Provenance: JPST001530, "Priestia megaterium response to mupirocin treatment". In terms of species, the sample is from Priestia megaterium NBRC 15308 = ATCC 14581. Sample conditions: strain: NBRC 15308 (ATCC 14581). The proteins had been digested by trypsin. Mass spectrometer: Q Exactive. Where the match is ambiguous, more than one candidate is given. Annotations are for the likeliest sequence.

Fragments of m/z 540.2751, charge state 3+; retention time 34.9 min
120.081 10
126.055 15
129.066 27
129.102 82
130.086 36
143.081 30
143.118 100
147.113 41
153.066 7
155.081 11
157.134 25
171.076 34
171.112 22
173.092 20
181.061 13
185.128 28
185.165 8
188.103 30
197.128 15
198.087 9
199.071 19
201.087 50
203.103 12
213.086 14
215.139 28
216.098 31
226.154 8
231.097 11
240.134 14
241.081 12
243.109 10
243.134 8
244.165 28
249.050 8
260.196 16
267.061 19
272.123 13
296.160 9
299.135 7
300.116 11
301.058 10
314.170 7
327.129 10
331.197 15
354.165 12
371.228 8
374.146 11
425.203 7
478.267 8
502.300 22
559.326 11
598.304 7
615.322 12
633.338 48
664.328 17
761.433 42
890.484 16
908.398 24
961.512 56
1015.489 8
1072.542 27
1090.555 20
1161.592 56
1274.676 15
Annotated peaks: 147.113 y1 +K; 260.196 y2 +L; 502.300 y4 +NQ; 633.338 y5 +M; 761.433 y6 +K; 961.512 y8 +AE; 1090.555 y9 +E; 1161.592 y10 +A; 1274.676 y11 +I; 216.098 b2 +NT; 129.102 y1-H2O; 130.086 y1-NH3; 371.228 y3-NH3; 1072.542 y9-H2O; 198.087 b2-H2O; 199.071 b2-NH3; 327.129 b3-H2O; 188.103 a2; 272.123 internal AEA; 296.160 internal EIA-H2O; 314.170 internal EIA; 374.146 internal MNQ
Call: NTEIAEAEKMNQLK
Estimated probability: 99%
Formula: C67H115N19O25S
Monoisotopic mass: 1617.8032 Da
Intensity explained: 45%
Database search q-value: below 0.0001
Source protein: SPFH domain / Band 7 family protein (BG04_2120, A0A0B6AC21)
Protein positions: 242-255
Organism: Priestia megaterium
Neutral mass: 1617.803 Da
Stretches of unproven order: N1-T2, A7-E8, N11-Q12
Looks chimeric with: GIDEGEFSPK, 2+, precursor 539.76. Ions: 171.112 b2; 244.165 y2; 331.197 y3; 478.267 y4; 664.328 y6; 908.398 y8